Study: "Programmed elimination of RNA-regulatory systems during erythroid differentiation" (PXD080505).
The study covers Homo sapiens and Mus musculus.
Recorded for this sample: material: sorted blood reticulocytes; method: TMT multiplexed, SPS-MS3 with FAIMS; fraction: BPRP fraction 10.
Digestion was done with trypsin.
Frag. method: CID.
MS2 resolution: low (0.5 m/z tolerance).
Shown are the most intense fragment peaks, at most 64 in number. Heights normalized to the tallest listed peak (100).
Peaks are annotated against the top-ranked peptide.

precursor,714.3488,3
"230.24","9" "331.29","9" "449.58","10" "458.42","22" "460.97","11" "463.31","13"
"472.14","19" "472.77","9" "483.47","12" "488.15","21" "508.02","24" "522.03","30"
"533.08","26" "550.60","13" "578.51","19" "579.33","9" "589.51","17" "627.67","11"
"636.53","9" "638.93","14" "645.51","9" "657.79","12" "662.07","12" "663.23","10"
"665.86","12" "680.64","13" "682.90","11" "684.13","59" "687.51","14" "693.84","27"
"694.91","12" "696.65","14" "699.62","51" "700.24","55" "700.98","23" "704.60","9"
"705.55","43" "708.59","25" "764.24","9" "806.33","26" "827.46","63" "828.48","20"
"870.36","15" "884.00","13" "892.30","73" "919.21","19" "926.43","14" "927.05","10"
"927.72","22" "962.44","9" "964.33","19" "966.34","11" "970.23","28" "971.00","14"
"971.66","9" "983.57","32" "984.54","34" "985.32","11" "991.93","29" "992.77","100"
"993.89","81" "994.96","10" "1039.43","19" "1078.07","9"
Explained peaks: none
Rank 1: none found